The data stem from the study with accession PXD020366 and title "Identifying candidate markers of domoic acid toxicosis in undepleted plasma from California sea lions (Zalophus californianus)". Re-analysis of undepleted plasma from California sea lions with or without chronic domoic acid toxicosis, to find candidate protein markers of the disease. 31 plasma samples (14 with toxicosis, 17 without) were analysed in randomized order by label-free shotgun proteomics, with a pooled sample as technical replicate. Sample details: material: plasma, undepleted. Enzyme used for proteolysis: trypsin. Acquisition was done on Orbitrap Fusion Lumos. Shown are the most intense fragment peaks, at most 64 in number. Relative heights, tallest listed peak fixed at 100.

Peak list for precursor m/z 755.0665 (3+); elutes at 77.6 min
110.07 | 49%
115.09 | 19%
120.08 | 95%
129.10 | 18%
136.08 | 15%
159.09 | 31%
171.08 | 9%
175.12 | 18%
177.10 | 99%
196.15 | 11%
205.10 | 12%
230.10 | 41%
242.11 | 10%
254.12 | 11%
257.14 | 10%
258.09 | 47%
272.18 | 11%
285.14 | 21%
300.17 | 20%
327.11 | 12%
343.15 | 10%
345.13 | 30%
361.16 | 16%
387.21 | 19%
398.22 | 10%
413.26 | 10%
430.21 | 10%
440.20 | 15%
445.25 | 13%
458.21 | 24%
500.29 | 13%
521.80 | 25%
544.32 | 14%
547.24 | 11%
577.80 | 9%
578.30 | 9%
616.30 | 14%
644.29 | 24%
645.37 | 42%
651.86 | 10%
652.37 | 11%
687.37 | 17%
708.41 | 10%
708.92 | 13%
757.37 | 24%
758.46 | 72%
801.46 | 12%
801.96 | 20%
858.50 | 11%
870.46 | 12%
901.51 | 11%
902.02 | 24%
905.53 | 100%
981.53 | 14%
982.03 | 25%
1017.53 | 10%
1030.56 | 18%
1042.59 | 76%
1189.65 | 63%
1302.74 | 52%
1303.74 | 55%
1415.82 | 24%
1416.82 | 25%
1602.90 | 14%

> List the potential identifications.
GFPC[Carbamidomethyl]SLWILFHFLTVQAAR
Estimated confidence: high

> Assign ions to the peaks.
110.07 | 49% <immonium H>
115.09 | 19% <n/a>
120.08 | 95% <immonium F>
129.10 | 18% <n/a>
136.08 | 15% <n/a>
159.09 | 31% <immonium W>
171.08 | 9% <n/a>
175.12 | 18% <y1>
177.10 | 99% <a2>
196.15 | 11% <n/a>
205.10 | 12% <b2>
230.10 | 41% <internal PC[Carbamidomethyl]-CO>
242.11 | 10% <n/a>
254.12 | 11% <n/a>
257.14 | 10% <internal FH-CO>
258.09 | 47% <internal PC[Carbamidomethyl]>
272.18 | 11% <internal LW-CO>
285.14 | 21% <internal FH>
300.17 | 20% <internal LW>
327.11 | 12% <internal PC[Carbamidomethyl]S-H2O>
343.15 | 10% <internal C[Carbamidomethyl]SL-H2O>
345.13 | 30% <internal PC[Carbamidomethyl]S>
361.16 | 16% <internal C[Carbamidomethyl]SL>
387.21 | 19% <internal SLW>
398.22 | 10% <internal LFH>
413.26 | 10% <internal LWI>
430.21 | 10% <n/a>
440.20 | 15% <n/a>
445.25 | 13% <y4>
458.21 | 24% <internal PC[Carbamidomethyl]SL>
500.29 | 13% <internal SLWI>
521.80 | 25% <y9^2>
544.32 | 14% <y5>
547.24 | 11% <internal C[Carbamidomethyl]SLW>
577.80 | 9% <n/a>
578.30 | 9% <n/a>
616.30 | 14% <n/a>
644.29 | 24% <b6-H2O>
645.37 | 42% <y6>
651.86 | 10% <n/a>
652.37 | 11% <n/a>
687.37 | 17% <n/a>
708.41 | 10% <y12^2>
708.92 | 13% <y12^2 iso1>
757.37 | 24% <internal PC[Carbamidomethyl]SLWI>
758.46 | 72% <y7>
801.46 | 12% <y13^2>
801.96 | 20% <y13^2 iso1>
858.50 | 11% <n/a>
870.46 | 12% <n/a>
901.51 | 11% <y15^2>
902.02 | 24% <n/a>
905.53 | 100% <y8>
981.53 | 14% <y16^2>
982.03 | 25% <y16^2 iso1>
1017.53 | 10% <n/a>
1030.56 | 18% <n/a>
1042.59 | 76% <y9>
1189.65 | 63% <y10>
1302.74 | 52% <y11>
1303.74 | 55% <y11 iso1>
1415.82 | 24% <y12>
1416.82 | 25% <y12 iso1>
1602.90 | 14% <n/a>